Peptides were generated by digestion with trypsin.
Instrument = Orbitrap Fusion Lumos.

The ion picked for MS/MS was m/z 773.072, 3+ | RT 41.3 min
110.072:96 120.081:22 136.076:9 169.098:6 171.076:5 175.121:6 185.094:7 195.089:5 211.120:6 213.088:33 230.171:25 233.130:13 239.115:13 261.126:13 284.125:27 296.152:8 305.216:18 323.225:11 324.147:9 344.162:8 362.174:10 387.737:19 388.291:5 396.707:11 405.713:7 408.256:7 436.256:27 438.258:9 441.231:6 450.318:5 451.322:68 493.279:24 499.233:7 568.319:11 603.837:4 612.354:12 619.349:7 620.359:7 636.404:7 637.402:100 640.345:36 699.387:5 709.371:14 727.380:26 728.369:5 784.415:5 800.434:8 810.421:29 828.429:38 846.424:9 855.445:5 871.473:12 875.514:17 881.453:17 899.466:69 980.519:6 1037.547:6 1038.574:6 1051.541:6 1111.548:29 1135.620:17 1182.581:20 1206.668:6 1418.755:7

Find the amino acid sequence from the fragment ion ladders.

With m/z 773.072 and charge 3+, the precursor has a neutral mass of 2316.194 Da.

y series (read from the C-terminus; start 19.018, water plus a proton):
y1 451.322: +432.304 = K(+304.21)
y2 637.402: +186.080 = W
y4 875.514: +238.112 = a mass that would fit H + T
y5 1038.574: +163.060 = Y
y6 1135.620: +97.046 = P
y7 1206.668: +71.048 = A
y9 1418.755: +212.087 = a mass that would fit D + P
Whole peptide (MH+) minus the last y ion: 898.45 = a gap, left open

The b ladder begins at 1.007 (a proton) and is read from the N-terminus:
b1 436.256: +435.249 = M with the terminal +304.21
b2 493.279: +57.023 = G
b3 640.345: +147.066 = F
b4 727.380: +87.035 = S
b5 828.429: +101.049 = T
b6 899.466: +71.037 = A
b8 1111.548: +212.082 = a mass that would fit D + P
b9 1182.581: +71.033 = A

The steps fix [+304.2071]-MGFSTA[212.082 Da]APY[238.112 Da]WK[+304.2071], where a mass stands for residues that they leave open.

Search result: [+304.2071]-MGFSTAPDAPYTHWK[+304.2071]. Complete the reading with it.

- PD: calculated 212.080, observed 212.082
- TH: calculated 238.107, observed 238.112
Whole peptide: calculated 2316.186 Da, measured 2316.194.

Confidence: near certain
Interpreted peaks: 637.402 = y2; 110.072 = imm(H); 899.466 = b6; 451.322 = y1; 828.429 = b5; 640.345 = b3; 213.088 = int. PD; 1111.548 = b8; 810.421 = b5-H2O; 284.125 = int. APD; 436.256 = b1; 727.380 = b4; 493.279 = b2; 120.081 = imm(F); 1182.581 = b9; 387.737 = y3^2; 305.216 = intact tag; 1135.620 = y6; 881.453 = b6-H2O; 875.514 = y4; 709.371 = b4-H2O; 261.126 = int. PY; 239.115 = int. TH; 233.130 = int. PY-CO; 871.473 = a6; 612.354 = a3; 568.319 = y6^2; 362.174 = int. PYT; 438.258 = y4^2; 136.076 = imm(Y); 324.147 = int. HW; 344.162 = int. PYT-H2O; 800.434 = a5; 296.152 = int. HW-CO; 499.233 = int. PYTH; 185.094 = int. PD-CO; 1418.755 = y9; 1038.574 = y5; 1206.668 = y7; 169.098 = int. AP; 211.120 = int. TH-CO; 699.387 = a4; 603.837 = y7^2